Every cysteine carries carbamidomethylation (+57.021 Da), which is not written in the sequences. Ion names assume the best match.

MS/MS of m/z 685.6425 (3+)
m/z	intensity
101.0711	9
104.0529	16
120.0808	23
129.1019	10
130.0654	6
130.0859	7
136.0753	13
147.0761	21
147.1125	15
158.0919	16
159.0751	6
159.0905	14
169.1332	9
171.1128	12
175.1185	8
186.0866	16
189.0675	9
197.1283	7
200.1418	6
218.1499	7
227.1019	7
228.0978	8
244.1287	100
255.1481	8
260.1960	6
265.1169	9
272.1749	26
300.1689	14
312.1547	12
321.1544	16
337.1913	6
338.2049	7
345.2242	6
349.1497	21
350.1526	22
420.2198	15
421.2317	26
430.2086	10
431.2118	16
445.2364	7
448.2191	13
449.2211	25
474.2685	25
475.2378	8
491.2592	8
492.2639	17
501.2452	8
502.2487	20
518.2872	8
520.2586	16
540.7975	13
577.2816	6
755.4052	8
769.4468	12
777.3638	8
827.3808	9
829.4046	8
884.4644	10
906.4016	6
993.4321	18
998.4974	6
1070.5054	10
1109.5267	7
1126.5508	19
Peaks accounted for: 147.1125: y1, 577.2816: y5, 777.3638: y7, 906.4016: y8, 993.4321: y9, 186.0866: b2, 129.1019: y1-H2O, 130.0859: y1-NH3, 158.0919: a2, 101.0711: imm(Q), 120.0808: imm(F)
Leading candidate: NASASFENQLSEEASDVEK
Reliability: 0.90
Could also be: n/a
Elemental formula: C84H131N23O37 | Theoretical neutral mass: 2053.9076 Da | Precursor mass error: -0.9 ppm | Cleavages seen: 6 of 18 | Order not shown by the fragments: N1-A2, S3-L10, E13-A14, S15-E18

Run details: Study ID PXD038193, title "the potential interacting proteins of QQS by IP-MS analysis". Sampled organism(s): Arabidopsis thaliana. Sample conditions: material: anthers; time: flower stage 12-15; genotype: QQS overexpression (35S:QQS-GFP); extract: anti-GFP immunoprecipitation. The proteins underwent trypsin digestion. The instrument in this experiment was LTQ; ions were fragmented by HCD.